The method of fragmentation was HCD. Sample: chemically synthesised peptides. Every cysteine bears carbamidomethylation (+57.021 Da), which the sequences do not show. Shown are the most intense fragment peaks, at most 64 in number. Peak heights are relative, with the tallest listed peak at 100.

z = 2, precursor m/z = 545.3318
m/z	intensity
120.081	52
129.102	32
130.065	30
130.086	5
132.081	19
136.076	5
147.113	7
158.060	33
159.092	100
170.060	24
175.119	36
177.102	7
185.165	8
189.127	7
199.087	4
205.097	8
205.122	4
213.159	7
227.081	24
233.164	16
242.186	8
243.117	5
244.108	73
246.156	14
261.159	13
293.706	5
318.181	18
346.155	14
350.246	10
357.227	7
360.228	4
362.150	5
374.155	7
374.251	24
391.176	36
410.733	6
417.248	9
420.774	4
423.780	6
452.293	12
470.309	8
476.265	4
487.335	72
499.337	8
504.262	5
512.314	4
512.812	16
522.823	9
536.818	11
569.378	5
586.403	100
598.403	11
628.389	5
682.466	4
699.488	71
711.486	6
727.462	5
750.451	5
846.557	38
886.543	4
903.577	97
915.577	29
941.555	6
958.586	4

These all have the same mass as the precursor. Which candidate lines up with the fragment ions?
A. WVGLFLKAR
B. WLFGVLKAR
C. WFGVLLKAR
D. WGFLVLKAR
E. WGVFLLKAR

Answer D: WGFLVLKAR.

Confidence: confident, 99%
Labelled peaks: imm(W) = 159.09, y5 = 586.40, y8 = 903.58, b2 = 244.11, y4 = 487.34, y6 = 699.49, imm(F) = 120.08, y7 = 846.56, b3 = 391.18, y1 = 175.12, y3 = 374.25, int(GFL) = 318.18, int(FL-CO) = 233.16, y2 = 246.16, int(FL) = 261.16, y8++ = 452.29, p-NH3++ = 536.82, y6++ = 350.25, int(GFLV) = 417.25, int(GF) = 205.10, int(LK) = 242.19, y4-NH3 = 470.31, int(LV-CO) = 185.17, y3-NH3 = 357.23, int(GF-CO) = 177.10, int(LV) = 213.16, y7++ = 423.78, y5-NH3 = 569.38, b4 = 504.26, y5++ = 293.71, y8-NH3 = 886.54, a4 = 476.27, y6-NH3 = 682.47, int(FLV) = 360.23